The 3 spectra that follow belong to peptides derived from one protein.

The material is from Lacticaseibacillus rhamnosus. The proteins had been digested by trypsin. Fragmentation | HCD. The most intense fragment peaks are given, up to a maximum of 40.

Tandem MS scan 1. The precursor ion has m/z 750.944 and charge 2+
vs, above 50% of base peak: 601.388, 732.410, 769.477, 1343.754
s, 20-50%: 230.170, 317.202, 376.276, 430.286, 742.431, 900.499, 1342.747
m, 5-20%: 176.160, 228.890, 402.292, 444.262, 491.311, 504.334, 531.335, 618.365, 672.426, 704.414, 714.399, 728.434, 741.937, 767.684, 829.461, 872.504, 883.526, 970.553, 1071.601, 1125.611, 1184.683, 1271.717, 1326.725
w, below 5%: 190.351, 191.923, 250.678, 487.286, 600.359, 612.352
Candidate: (+229.16)-SLTSNPAPQK(+229.16)
How sure: secure, 99%
Peak labels:
ion	m/z
intact tag	230.170
b1	317.202
y1	376.276
a2	402.292
b2	430.286
y2	504.334
b3	531.335
b4-H2O	600.359
y3	601.388
b4	618.365
y4	672.426
a5	704.414
b5-H2O	714.399
b5	732.410
prec-H2O^2	741.937
prec-NH3^2	742.431
y5	769.477
b6	829.461
a7	872.504
y6	883.526
b7	900.499
y7	970.553
y8	1071.601
b9	1125.611
y9	1184.683

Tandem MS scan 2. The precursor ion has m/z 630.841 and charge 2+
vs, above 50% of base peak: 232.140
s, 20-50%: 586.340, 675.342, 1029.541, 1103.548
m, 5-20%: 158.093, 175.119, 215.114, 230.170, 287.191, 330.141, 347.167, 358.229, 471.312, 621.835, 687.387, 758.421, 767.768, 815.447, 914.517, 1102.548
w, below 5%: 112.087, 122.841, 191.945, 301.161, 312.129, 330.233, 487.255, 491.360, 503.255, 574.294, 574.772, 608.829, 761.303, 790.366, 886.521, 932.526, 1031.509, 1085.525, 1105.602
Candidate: (+229.16)-GALDTAGVDGR
How sure: secure, 99%
Peak labels:
ion	m/z
imm R-NH3	112.087
y1-NH3	158.093
y1	175.119
y2-NH3	215.114
intact tag	230.170
y2	232.140
b1	287.191
y3-NH3	330.141
a2	330.233
y3	347.167
b2	358.229
b3	471.312
y5	503.255
y6	574.294
b4	586.340
prec-H2O^2	621.835
y7	675.342
b5	687.387
b6	758.421
y8	790.366
b7	815.447
a8	886.521
b8	914.517
b9	1029.541

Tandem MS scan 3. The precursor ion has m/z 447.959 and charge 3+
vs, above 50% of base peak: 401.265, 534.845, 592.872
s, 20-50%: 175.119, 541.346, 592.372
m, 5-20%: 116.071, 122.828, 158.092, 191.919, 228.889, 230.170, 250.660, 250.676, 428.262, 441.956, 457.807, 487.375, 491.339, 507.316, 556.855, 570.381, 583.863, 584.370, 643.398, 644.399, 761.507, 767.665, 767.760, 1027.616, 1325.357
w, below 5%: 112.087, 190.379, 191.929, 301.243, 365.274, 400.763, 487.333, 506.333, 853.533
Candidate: (+229.16)-VK(+229.16)DLPGVR
How sure: secure, 99%
Peak labels:
ion	m/z
imm R-NH3	112.087
y1-NH3	158.092
y1	175.119
intact tag	230.170
a1	301.243
b3^2	401.265
y4	428.262
prec-H2O^3	441.956
b4^2	457.807
b5^2	506.333
y7^2	507.316
b6^2	534.845
y5	541.346

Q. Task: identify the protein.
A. Small ribosomal subunit protein uS12 (rpsL, A0A0D6U8T5).

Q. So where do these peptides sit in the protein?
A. SLTSNPAPQK (34-43), VKDLPGVR (100-107), GALDTAGVDGR (113-123).

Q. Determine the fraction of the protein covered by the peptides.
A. They cover 29 of 138 residues (21%).